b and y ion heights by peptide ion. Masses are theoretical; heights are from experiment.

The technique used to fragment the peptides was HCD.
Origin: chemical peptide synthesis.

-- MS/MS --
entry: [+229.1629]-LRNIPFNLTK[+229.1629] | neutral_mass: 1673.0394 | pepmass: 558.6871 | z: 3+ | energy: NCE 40
# MZ, I, label
250.181, 36.01, b2^2+
307.203, 68.02, b3^2+
343.254, 9.00, b1
363.745, 18.01, b4^2+
376.276, 62.01, y1
412.271, 39.99, b5^2+
474.789, 2.00, y6^2+
477.323, 100.00, y2
485.805, 22.00, b6^2+
499.355, 6.00, b2
531.331, 1.00, y7^2+
542.827, 58.98, b7^2+
590.407, 36.01, y3
599.369, 9.00, b8^2+
613.398, 14.00, b3
649.893, 4.00, b9^2+
666.404, 3.00, y9^2+
704.450, 36.01, y4
726.482, 12.00, b4
823.535, 2.00, b5
851.519, 15.00, y5
948.572, 21.00, y6
970.604, 6.00, b6
1061.656, 2.00, y7
1084.646, 15.00, b7
1175.699, 2.00, y8
1197.731, 2.00, b8
1298.778, 2.00, b9

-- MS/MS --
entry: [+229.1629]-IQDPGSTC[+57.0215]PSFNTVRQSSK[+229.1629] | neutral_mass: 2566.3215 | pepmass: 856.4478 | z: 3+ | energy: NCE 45
# MZ, I, label
343.254, 46.00, b1
376.276, 21.00, y1
463.308, 12.00, y2
467.288, 3.00, y6^2+
471.313, 29.00, b2
550.340, 16.00, y3
586.340, 100.00, b3
678.398, 16.00, y4
740.414, 18.99, b5
820.425, 4.00, y12^2+
827.446, 9.00, b6
834.500, 3.00, y5
914.465, 2.00, y14^2+
928.494, 6.00, b7
991.502, 8.00, y16^2+
1034.616, 2.00, y7
1088.524, 6.00, b8
1382.759, 2.00, y10
1479.812, 10.00, y11

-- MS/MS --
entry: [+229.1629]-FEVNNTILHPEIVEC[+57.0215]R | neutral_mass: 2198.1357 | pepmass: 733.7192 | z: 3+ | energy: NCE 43
# MZ, I, label
175.119, 23.00, y1
335.150, 56.98, y2
377.239, 23.00, b1
451.724, 3.00, y7^2+
464.192, 8.00, y3
506.281, 72.02, b2
520.253, 1.00, y8^2+
563.261, 13.00, y4
605.350, 45.00, b3
649.359, 1.00, b9^2+
676.345, 33.01, y5
719.393, 60.99, b4
762.406, 2.00, b11^2+
833.435, 49.00, b5
902.440, 100.00, y7
934.483, 50.00, b6
1039.499, 15.00, y8
1047.567, 18.01, b7
1152.583, 10.00, y9
1160.651, 7.00, b8
1265.667, 3.00, y10

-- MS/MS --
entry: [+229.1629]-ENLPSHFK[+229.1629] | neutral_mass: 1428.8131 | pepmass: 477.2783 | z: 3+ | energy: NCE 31
# MZ, I, label
330.705, 49.00, y3^2+
359.213, 4.00, b1
374.221, 4.00, y4^2+
376.276, 46.00, y1
422.748, 16.00, y5^2+
454.245, 15.00, b6^2+
473.256, 40.99, b2
479.290, 2.00, y6^2+
523.344, 100.00, y2
527.780, 4.00, b7^2+
536.311, 2.00, y7^2+
586.340, 62.99, b3
660.403, 15.00, y3
683.393, 4.00, b4
747.435, 15.00, y4
770.425, 46.00, b5
844.488, 6.00, y5
907.484, 2.00, b6

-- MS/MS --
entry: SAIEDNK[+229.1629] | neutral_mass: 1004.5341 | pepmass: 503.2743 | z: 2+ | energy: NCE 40
# MZ, I, label
159.076, 29.00, b2
272.160, 17.00, b3
376.276, 42.99, y1
401.203, 1.00, b4
490.319, 95.02, y2
516.230, 1.00, b5
605.346, 100.00, y3
734.388, 99.02, y4
847.472, 10.00, y5

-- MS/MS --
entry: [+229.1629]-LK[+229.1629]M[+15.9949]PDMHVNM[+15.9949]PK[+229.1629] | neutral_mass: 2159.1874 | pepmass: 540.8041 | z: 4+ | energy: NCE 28
# MZ, I, label
237.168, 15.00, y2^2+
310.686, 5.00, y3^2+
350.760, 2.00, b2^2+
367.707, 6.00, y4^2+
376.276, 9.00, y1
417.241, 4.00, y5^2+
424.277, 3.00, b3^2+
443.247, 25.00, b7^3+
473.328, 100.00, y2
476.270, 14.00, b8^3+
485.771, 2.00, y6^2+
514.284, 37.99, b9^3+
530.317, 60.01, b5^2+
551.291, 30.00, y7^2+
563.296, 39.99, b10^3+
595.838, 11.00, b6^2+
620.364, 5.00, y3
657.331, 1.00, y9^2+
664.367, 20.00, b7^2+
713.901, 6.00, b8^2+
734.407, 9.00, y4
770.923, 2.00, b9^2+
833.475, 1.00, y5
844.440, 1.00, b10^2+

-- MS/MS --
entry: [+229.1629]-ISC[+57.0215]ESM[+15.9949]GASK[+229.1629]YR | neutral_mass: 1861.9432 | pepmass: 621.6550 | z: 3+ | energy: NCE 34
# MZ, I, label
175.119, 97.17, y1
338.182, 16.91, y2
343.254, 95.75, b1
348.224, 26.76, y3^2+
391.740, 12.67, y4^2+
427.258, 19.71, y5^2+
430.286, 29.57, b2
455.769, 67.63, y6^2+
529.287, 8.45, y7^2+
572.803, 100.00, y8^2+
590.317, 97.17, b3
717.339, 14.09, y10^2+
719.360, 100.00, b4
760.855, 66.21, y11^2+
763.391, 15.49, b10^2+
782.472, 9.86, y4
844.923, 30.98, b11^2+
910.531, 14.09, y6

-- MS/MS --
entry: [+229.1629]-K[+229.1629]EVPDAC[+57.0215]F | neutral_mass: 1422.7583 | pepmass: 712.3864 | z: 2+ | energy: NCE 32
# MZ, I, label
166.086, 2.00, y1
326.117, 12.00, y2
397.154, 2.00, y3
456.800, 3.00, b4^2+
514.313, 100.00, b5^2+
549.832, 18.01, b6^2+
587.428, 5.00, b1
609.234, 14.00, y5
629.847, 26.00, b7^2+
708.302, 2.00, y6
716.471, 20.00, b2
815.539, 21.00, b3
1027.619, 12.00, b5
1098.656, 9.00, b6

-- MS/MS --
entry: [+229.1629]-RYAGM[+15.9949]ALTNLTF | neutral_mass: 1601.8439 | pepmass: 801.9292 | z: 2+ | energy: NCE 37
# MZ, I, label
166.086, 20.00, y1
267.134, 30.91, y2
386.271, 9.09, b1
448.237, 16.37, b6^2+
504.779, 25.46, b7^2+
549.335, 5.45, b2
555.302, 30.91, b8^2+
612.324, 100.00, b9^2+
620.372, 3.64, b3
668.866, 16.37, b10^2+
677.393, 3.64, b4
719.390, 3.64, b11^2+
824.429, 3.64, b5
895.466, 9.09, b6
1008.550, 7.28, b7
1109.598, 5.45, b8
1223.640, 14.55, b9